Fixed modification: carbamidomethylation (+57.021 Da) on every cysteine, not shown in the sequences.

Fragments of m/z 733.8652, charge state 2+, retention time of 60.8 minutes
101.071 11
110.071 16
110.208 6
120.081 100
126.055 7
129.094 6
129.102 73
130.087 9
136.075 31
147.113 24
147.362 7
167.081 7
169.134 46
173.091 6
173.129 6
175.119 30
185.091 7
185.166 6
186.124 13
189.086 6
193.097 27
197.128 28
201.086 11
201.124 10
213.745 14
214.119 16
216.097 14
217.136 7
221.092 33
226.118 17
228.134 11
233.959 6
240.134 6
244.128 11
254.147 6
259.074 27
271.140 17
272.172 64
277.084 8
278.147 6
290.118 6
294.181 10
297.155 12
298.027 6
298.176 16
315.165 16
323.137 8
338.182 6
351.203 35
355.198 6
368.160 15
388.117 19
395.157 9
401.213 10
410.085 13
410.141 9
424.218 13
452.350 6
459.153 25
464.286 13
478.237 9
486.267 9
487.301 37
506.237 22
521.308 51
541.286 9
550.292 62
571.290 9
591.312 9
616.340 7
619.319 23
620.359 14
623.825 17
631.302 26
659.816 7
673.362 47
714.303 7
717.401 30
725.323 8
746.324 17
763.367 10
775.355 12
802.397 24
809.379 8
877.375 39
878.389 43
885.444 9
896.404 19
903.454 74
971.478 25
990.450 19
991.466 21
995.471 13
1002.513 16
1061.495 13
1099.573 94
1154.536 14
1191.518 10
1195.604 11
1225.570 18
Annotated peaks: Imm-F (120.081), y1-H2O (129.102), y1-NH3 (130.087), Imm-Y (136.075), y1 (147.113), a2 (193.097), b2 (221.092), int(PVT) (298.176), b3 (368.160), y4 (487.301), y10-H2O^2 (541.286), y10^2 (550.292), y5 (616.340), y11^2 (623.825), y6 (673.362), y7 (802.397), y8-H2O (885.444), y8 (903.454), y9 (1002.513), y10 (1099.573)
Match: GYFPVTEGEPSRK (prob. 99%)
Modifications: none | Molecular formula: C66H99N17O21 | Monoisotopic mass: 1465.7201 Da | Matched intensity: 38% | Backbone bonds with an ion: 9 of 12 | Protein match: Fe2OG dioxygenase domain-containing protein (DPMN_139874, A0A9D4G6J6) | Residues: 71-83 | Precursor neutral mass: 1465.716 Da | Order taken from the database: G1-Y2, P10-R12

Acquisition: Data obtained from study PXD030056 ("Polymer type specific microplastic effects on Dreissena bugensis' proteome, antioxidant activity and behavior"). The sample is from Dreissena rostriformis bugensis. Sample details: material: digestive gland. Digestion enzyme: trypsin. Instrument: Q Exactive HF-X.